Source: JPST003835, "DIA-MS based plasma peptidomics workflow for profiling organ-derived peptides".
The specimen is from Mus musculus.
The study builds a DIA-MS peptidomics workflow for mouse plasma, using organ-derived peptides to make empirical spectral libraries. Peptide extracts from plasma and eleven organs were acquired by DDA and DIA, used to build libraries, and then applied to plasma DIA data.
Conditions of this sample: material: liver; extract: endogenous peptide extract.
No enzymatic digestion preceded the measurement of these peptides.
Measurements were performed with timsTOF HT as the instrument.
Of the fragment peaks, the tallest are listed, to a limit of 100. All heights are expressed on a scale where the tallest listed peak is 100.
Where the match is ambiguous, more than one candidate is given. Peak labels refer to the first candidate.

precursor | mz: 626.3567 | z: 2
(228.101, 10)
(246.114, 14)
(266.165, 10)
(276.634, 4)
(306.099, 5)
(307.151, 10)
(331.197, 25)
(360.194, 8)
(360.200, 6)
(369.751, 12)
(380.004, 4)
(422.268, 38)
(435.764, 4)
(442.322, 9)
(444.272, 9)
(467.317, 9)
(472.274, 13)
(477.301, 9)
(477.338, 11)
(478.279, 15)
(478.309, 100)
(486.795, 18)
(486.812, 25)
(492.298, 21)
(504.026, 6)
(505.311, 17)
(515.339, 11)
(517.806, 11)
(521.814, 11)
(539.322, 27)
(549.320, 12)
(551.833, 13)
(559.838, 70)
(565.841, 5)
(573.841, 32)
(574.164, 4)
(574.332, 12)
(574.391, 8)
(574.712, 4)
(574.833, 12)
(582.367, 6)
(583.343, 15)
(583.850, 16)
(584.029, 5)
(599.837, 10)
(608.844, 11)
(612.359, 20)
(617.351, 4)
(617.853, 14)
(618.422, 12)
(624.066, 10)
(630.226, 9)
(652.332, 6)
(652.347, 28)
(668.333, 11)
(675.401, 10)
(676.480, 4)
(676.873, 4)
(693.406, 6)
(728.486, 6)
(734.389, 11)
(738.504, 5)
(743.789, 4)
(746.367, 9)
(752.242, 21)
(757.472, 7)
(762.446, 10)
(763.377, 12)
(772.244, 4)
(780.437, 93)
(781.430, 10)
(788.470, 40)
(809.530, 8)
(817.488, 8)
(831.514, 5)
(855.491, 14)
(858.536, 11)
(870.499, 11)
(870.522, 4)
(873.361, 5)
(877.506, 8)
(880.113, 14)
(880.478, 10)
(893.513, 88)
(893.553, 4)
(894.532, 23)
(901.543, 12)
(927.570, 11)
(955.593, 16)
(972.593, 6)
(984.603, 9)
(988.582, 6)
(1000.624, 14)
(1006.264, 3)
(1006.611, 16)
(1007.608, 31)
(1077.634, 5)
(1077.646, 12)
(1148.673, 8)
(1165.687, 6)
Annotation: 228.101 -> b_3-H2O, 435.764 -> b_8++, 472.274 -> b_5, 492.298 -> b_9++, 539.322 -> y_9++, 573.841 -> b_10++, 574.332 -> y_10-NH3++, 574.833 -> y_10-NH3++ 13C, 582.367 -> b_6-H2O, 583.343 -> b_6-NH3, 617.351 -> parent-H2O++, 617.853 -> parent-NH3++, 652.347 -> y_5, 780.437 -> y_6, 870.522 -> b_8, 893.513 -> y_7, 988.582 -> y_8-H2O, 1006.611 -> y_8, 1077.646 -> y_9
Leading candidate: SSAILKRNLYS (secure)
Molecular formula: C55H94N16O17 | Calculated monoisotopic mass: 1250.6983 Da | Precursor mass error: +0.4 ppm | Share of listed intensity explained: 29% | Bonds covered: 8 of 10 | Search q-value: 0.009 | From protein: All-trans-retinol 13,14-reductase (Retsat, Q64FW2) | Residues the ladder does not order: R7-N8